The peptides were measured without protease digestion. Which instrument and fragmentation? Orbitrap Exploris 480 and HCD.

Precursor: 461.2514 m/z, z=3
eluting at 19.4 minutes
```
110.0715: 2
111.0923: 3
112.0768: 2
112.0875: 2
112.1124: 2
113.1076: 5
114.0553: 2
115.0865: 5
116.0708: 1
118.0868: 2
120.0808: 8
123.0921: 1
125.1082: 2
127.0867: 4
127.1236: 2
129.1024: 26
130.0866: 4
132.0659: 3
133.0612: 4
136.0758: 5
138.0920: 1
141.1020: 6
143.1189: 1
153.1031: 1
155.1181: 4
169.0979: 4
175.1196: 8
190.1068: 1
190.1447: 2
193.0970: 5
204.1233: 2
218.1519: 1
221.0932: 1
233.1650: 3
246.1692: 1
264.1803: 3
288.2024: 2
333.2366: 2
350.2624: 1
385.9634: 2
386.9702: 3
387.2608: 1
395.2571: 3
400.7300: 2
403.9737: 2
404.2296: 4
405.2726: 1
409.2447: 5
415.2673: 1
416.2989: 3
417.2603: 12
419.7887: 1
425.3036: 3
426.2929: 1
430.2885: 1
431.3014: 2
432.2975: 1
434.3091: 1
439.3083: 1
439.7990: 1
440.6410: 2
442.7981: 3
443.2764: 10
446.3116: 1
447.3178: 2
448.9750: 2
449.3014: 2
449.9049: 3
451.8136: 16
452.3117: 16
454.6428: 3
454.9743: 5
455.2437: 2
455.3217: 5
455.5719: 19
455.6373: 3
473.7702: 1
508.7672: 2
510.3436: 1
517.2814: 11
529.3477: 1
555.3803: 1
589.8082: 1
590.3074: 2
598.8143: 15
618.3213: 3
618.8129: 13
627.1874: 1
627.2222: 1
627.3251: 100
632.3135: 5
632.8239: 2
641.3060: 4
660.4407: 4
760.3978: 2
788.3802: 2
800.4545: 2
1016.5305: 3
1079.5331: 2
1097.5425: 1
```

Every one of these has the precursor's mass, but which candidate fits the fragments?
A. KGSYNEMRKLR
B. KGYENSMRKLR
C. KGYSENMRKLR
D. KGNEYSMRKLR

Selected: C, KGYSENMRKLR. Count the b and y ions that match: 6 for A, 6 for B, 8 for C and 5 for D.

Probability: 0.99
Fragment annotation: 112.0875 = imm(R-NH3) | 136.0758 = imm(Y) | 169.0979 = b2-NH3 | 175.1196 = y1 | 193.0970 = int GY-CO | 221.0932 = int GY | 288.2024 = y2 | 400.7300 = y6-NH3++ | 409.2447 = y6++ | 416.2989 = y3 | 455.2437 = parent-H2O+++ | 455.5719 = parent-NH3+++ | 473.7702 = y7++ | 508.7672 = y8-NH3++ | 517.2814 = y8++ | 555.3803 = y4-NH3 | 589.8082 = y9-H2O++ | 590.3074 = y9-NH3++ | 598.8143 = y9++ | 618.3213 = y10-H2O++ | 618.8129 = y10-NH3++ | 627.3251 = y10++ | 800.4545 = y6-NH3 | 1016.5305 = y8-NH3